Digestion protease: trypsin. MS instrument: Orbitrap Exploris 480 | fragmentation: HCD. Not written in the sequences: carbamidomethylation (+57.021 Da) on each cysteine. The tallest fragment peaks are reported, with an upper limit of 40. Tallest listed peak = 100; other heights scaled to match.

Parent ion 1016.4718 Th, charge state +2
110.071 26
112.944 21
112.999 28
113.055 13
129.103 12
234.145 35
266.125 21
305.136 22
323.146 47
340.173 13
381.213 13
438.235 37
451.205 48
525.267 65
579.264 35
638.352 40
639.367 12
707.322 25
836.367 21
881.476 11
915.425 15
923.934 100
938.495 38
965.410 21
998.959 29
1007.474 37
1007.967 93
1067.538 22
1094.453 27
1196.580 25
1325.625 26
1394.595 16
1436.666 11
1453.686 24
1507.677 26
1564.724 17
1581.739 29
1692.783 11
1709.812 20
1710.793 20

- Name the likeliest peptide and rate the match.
  GQHQQQEEEGGSVLSGFSK
Chance of being right: 99%
Alternatives: n/a

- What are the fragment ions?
  y2 = 234.145, y3 = 381.213, y4 = 438.235, y5 = 525.267, y6 = 638.352, y9 = 881.476, y10 = 938.495, y11 = 1067.538, y12 = 1196.580, y13 = 1325.625, y14 = 1453.686, y15 = 1581.739, y16 = 1709.812, y17++ = 923.934, b3 = 323.146, b4 = 451.205, b5 = 579.264, b6 = 707.322, b7 = 836.367, b8 = 965.410, b9 = 1094.453, b13 = 1394.595, b14 = 1507.677, y1-H2O = 129.103, y14-NH3 = 1436.666, y15-NH3 = 1564.724, y16-NH3 = 1692.783, y17-NH3++ = 915.425, b3-H2O = 305.136, precursor-H2O++ = 1007.474, precursor-NH3++ = 1007.967, internal QH = 266.125, immonium H = 110.071

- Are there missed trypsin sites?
  Missed sites: 0.

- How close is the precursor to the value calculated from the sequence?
  The calculated m/z equals 1016.4720; accordingly, the error equals -0.2 ppm.

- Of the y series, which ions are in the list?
  y2, y3, y4, y5, y6, y9, y10, y11, y12, y13, y14, y15, y16 and y17.